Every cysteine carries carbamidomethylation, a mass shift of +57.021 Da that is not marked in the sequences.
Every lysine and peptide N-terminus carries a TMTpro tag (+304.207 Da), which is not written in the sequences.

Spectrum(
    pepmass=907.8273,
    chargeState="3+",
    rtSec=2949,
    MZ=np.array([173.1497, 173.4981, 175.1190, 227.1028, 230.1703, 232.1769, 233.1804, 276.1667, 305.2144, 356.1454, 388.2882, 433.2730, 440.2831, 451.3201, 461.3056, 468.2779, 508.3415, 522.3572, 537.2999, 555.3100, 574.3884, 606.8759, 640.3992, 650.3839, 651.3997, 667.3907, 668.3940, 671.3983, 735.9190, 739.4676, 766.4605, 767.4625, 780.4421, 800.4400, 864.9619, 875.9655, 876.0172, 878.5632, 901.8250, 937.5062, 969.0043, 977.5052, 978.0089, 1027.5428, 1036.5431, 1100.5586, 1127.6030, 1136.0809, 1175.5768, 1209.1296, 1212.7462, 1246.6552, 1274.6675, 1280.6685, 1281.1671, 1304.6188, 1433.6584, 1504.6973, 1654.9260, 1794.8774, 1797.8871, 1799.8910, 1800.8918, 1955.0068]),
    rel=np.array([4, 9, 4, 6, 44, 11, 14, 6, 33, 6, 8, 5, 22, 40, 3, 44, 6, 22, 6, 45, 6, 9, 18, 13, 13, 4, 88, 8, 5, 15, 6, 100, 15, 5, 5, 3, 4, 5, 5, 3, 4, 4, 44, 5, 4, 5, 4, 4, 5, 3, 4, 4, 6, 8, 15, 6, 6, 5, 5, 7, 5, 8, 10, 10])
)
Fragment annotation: 451.3201 = y1, 522.3572 = y2, 651.3997 = y3, 780.4421 = y4, 1212.7462 = y5, 606.8759 = y5^2, 671.3983 = y6^2, 735.9190 = y7^2, 800.4400 = y8^2, 864.9619 = y9^2, 1955.0068 = y11, 978.0089 = y11^2, 1027.5428 = y12^2, 1127.6030 = y14^2, 468.2779 = b1, 555.3100 = b2, 668.3940 = b3, 767.4625 = b4, 1100.5586 = b13^2, 1136.0809 = b14^2, 969.0043 = y11-18^2, 537.2999 = b2-18, 650.3839 = b3-18, 440.2831 = a1, 640.3992 = a3, 739.4676 = a4, 901.8250 = prec-18^3, 227.1028 = int PE, 356.1454 = int PEE, 305.2144 = cleaved tag
ID: YSLVPEEEEEKEEAK
Confidence in the match: 0.99
Modified residues: only the fixed ones
Molecular formula: C102[13C]21H196N20[15N]6O41
Calculated monoisotopic mass: 2720.4578 Da
Explained intensity: 71%
Backbone bonds with an ion: 13 of 14
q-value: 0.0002
From protein: Zinc finger CCHC domain-containing protein 17 (Zcchc17, A6ISP0)
Location: 155-169
Residues the ladder does not order: P5-E6

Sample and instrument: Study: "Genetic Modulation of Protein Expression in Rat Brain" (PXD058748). This one is from Rattus norvegicus. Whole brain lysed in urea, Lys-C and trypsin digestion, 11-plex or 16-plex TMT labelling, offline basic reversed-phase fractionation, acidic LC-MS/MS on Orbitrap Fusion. Conditions of this sample: material: whole brain. enzyme=trypsin. Tandem mass spectra were obtained on Orbitrap Fusion by means of HCD fragmentation.